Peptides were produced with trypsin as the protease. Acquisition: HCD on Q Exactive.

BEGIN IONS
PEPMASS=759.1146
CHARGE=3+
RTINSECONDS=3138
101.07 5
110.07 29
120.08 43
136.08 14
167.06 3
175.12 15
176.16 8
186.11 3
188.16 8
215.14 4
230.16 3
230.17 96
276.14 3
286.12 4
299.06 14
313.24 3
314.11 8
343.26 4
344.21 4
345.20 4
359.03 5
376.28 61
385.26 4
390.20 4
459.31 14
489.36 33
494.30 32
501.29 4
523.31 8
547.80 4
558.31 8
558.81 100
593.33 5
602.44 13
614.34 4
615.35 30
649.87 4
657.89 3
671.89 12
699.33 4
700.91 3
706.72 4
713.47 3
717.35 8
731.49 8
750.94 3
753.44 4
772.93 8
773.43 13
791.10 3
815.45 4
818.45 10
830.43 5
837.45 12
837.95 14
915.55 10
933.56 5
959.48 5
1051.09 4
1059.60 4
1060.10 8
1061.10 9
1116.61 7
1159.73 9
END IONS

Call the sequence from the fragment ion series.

At charge 3+, a precursor m/z of 759.1146 gives a neutral mass of 2274.322 Da.

The y ladder begins at 19.018 (water plus a proton) and is read from the C-terminus:
y1 376.28: +357.26 = K(+229.16)
y2 489.36: +113.08 = L/I
y3 602.44: +113.08 = L/I
y4 731.49: +129.05 = E
y? 933.56: +202.07 = possibly A + M, or D + S (order not shown)
y? 1159.73: +226.17 = possibly L/I + L/I
How far from the last y ion to MH+? 1115.60 = a gap, left open

Beginning at a proton (1.007), read the b ions from the N-terminus:
b1 344.21: +343.20 = N with the terminal +229.16
b? 1116.61: +772.40 = a gap, left open

These steps get as far as (tmt)-N<gap 772.40><gap 226.17><gap 202.07>ELLK(tmt), leaving the gaps open. Leu and Ile weigh the same, so both are written L.

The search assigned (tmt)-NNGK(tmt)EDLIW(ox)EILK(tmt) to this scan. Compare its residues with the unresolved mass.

- NGK(tmt)ED: calculated 772.392, observed 772.40
- LI: calculated 226.168, observed 226.17
- W(ox): calculated 202.074, observed 202.07
Calculated mass 2274.319 Da; observed 2274.322 Da.

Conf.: 90%
Marked peaks: [(376.28, "y1"), (489.36, "y2"), (602.44, "y3"), (731.49, "y4"), (933.56, "y5"), (1159.73, "y7"), (344.21, "b1"), (501.29, "b5 2+"), (1116.61, "b6"), (558.81, "b6 2+"), (615.35, "b7 2+"), (671.89, "b8 2+"), (772.93, "b9 2+"), (837.45, "b10 2+"), (713.47, "y4-H2O"), (915.55, "y5-H2O"), (753.44, "prec-NH3 3+"), (230.17, "intact tag"), (773.43, "b9 2+ 13C"), (837.95, "b10 2+ 13C")]